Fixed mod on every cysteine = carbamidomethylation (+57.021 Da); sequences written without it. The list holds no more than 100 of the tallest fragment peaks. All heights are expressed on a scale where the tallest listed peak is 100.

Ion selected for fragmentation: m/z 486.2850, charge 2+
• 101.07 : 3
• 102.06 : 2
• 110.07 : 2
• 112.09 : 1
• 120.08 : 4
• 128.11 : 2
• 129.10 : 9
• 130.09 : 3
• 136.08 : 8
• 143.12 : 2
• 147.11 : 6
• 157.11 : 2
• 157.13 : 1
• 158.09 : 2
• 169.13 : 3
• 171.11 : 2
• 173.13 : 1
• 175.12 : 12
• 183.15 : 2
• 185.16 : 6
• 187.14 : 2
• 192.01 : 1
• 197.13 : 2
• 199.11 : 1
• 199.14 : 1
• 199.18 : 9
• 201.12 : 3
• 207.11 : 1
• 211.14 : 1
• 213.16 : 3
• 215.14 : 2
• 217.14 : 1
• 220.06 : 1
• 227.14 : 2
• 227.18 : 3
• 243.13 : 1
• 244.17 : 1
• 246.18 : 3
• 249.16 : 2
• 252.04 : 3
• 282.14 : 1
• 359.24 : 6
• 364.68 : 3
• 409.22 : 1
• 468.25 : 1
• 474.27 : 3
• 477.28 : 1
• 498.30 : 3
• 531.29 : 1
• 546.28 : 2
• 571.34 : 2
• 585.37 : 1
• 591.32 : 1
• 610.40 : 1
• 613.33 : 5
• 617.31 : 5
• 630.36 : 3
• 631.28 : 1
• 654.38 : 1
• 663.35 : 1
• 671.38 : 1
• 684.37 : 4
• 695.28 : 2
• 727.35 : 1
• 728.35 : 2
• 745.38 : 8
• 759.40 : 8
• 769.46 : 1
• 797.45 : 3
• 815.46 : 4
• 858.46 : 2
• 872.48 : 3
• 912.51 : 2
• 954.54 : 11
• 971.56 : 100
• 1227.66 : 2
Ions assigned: 112.09 [imm. R-NH3] | 157.11 [y1-H2O] | 158.09 [y1-NH3] | 175.12 [y1] | 359.24 [y3] | 474.27 [y4] | 477.28 [prec-H2O++] | 498.30 [b4] | 613.33 [b5] | 684.37 [b6] | 769.46 [a7] | 797.45 [b7] | 815.46 [y7] | 971.56 [prec]
Peptide matches:
#1 RLLDDALR (prob. 90%)
PTMs: none
Elemental formula: C41H74N14O13
Calculated mass: 970.5560 Da
Error: -0.5 ppm
Backbone bonds with an ion: 5 of 7
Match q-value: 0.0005
Observed mass: 970.555 Da

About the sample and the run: The material is from Nicotiana benthamiana. The sample: material: leaf nuclear fractions and isolated Cajal bodies; extract: fluorescence-activated sorted nuclei and particles, crosslink reversed; method: label-free, Orbitrap Exploris 480, top20 HCD; pooled peak list. Peptides were produced with trypsin as the protease. Fragments with a clear isotope pattern were recalculated as singly charged ions.